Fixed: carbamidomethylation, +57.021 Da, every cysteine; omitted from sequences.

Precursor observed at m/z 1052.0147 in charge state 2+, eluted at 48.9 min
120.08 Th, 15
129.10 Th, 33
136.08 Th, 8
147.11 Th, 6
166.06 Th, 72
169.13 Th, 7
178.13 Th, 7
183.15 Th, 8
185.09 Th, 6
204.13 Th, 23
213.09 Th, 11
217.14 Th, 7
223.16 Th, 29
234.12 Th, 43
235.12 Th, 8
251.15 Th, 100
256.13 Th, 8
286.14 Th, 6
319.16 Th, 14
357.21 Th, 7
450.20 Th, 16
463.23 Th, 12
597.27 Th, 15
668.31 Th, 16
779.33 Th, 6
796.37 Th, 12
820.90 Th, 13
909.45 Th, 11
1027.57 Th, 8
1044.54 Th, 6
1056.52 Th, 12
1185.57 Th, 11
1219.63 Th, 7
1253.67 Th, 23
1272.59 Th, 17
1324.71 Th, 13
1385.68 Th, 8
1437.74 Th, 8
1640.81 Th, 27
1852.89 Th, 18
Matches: {"IHPDPGTLSEFLQAFMDGK": "99%"}
Chemical formula: C95H143N23O29S; Mass error: +0.3 ppm; Matched intensity: 64%; Bond coverage: 14 of 18; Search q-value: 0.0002; Source protein: Sulfotransferase (SULT1E1, F1NMA2); Precursor neutral mass: 2102.015 Da; Residues the ladder does not order: I1-H2, P3-D4, P5-T7
Fragment ions: 120.08 F immonium; 129.10 y1-H2O; 147.11 y1; 185.09 internal PD-CO; 204.13 y2; 213.09 internal PD; 223.16 a2; 251.15 b2; 256.13 internal PGT; 319.16 y3; 450.20 y4; 463.23 b4; 597.27 y5; 668.31 y6; 796.37 y7; 820.90 y15++; 909.45 y8; 1056.52 y9; 1185.57 y10; 1272.59 y11; 1385.68 y12; 1640.81 y15; 1852.89 y17

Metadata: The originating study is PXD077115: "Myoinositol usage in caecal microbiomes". Origin (species): Gallus gallus. Sample conditions: material: enrichment culture cell pellet from caecal digesta; treatment: 13C-labelled myo-inositol, 1 mM; dose: 1 mM; time: 8 hour incubation; medium: anaerobic minimal medium, 39 °C. Proteins were proteolysed with trypsin. Instrument used: Q Exactive HF. Fragmentation used: HCD.